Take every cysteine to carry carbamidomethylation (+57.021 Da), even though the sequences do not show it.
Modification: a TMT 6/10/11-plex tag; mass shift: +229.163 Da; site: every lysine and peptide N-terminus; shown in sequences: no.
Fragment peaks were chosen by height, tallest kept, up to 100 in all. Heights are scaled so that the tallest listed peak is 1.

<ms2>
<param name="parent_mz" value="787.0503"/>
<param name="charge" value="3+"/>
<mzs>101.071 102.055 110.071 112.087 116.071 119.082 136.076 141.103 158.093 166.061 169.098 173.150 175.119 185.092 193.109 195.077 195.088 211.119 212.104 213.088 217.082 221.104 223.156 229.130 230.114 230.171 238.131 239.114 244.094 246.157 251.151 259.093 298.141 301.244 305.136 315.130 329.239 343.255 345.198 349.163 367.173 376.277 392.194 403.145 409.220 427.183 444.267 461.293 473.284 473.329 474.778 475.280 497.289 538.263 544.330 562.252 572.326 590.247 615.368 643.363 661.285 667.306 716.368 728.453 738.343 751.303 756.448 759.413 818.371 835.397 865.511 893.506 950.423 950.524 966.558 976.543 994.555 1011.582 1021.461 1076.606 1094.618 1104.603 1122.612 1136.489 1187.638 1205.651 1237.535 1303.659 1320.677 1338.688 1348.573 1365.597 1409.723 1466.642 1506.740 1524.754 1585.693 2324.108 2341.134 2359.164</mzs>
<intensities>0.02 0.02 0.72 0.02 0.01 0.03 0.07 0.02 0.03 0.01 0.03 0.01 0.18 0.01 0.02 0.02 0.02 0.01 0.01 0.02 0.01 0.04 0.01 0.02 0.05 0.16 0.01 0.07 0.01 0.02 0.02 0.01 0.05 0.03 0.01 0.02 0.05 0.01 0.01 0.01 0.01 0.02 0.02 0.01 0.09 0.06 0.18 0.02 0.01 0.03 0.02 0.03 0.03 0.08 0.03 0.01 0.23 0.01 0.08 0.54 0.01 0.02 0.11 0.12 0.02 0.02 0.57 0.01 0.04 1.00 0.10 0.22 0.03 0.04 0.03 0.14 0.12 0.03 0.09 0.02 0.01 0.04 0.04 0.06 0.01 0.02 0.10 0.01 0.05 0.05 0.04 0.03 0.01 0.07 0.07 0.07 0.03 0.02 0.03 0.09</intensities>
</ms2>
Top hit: VDQALHTQTDADPAEEYAR [near certain]
PTMs: only the fixed ones | Formula: C97[13C]4H156N27[15N]O37 | Calculated mass: 2358.1291 Da | Precursor mass error: -0.0 ppm | Intensity explained: 90% | Bond coverage: 18 of 18 | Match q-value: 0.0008 | Source protein: Thimet oligopeptidase (THOP1, P52888) | Location: 560-578 | Order not fixed by the main ion series: none
Interpreted peaks: 835.397 y7+, 110.071 immonium H, 756.448 b5+, 643.363 b4+, 572.326 b3+, 893.506 b6+, 444.267 b2+, 175.119 y1+, 230.171 tag ion, 976.543 b7-H2O+, 994.555 b7+, 728.453 a5+, 865.511 a6+, 1237.535 y11+, 1021.461 y9+, 409.220 y3+, 615.368 a4+, 538.263 y4+, 1524.754 b12+, 1506.740 b12-H2O+, 1466.642 y13+, 239.114 HT internal, 136.076 immonium Y, 1136.489 y10+, 427.183 PAEE internal, 230.114 TQ internal, 1338.688 b10+, 329.239 b1+, 1320.677 b10-H2O+, 298.141 PAE internal, 1104.603 b8-H2O+, 818.371 y7-NH3+, 1348.573 y12-NH3+, 1122.612 b8+, 221.104 HT-H2O internal, 966.558 a7+, 950.423 y8+, 1365.597 y12+, 169.098 PA internal, 301.244 a1+, 544.330 a3+, 158.093 y1-NH3+, 1585.693 y14-H2O+, 738.343 y6+, 392.194 y3-NH3+, 251.151 LH internal, 1205.651 b9-H2O+, 246.157 y2+, 101.071 immonium Q, 315.130 DQA internal, 229.130 y2-NH3+, 667.306 y5+, 102.055 immonium E, 141.103 PA-CO internal, 112.087 immonium R-NH3, 213.088 DP internal, 590.247 PAEEY internal, 259.093 EE internal, 212.104 TQ-H2O internal, 403.145 TDAD internal, 185.092 DP-CO internal, 211.119 HT-CO internal, 1094.618 a8+, 223.156 LH-CO internal, 367.173 HTQ internal, 244.094 DQ internal, 1409.723 b11+, 349.163 HTQ-H2O internal, 661.285 PAEEYA internal, 217.082 TD internal

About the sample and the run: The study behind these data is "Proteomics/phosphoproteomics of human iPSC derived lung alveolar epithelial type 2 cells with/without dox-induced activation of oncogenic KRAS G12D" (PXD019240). Source organism: Homo sapiens. The sample: strain: iPSC line with NKX2-1 GFP and SFTPC tdTomato reporters; material: iPSC-derived alveolar epithelial type 2 cells; genotype: doxycycline-inducible KRAS G12D in AAVS1; extract: whole proteome; tmt mix: doxycycline vs vehicle. Digest: trypsin. MS instrument: Q Exactive HF-X. Fragment peaks have been charge-reduced to 1+ wherever their charge could be determined.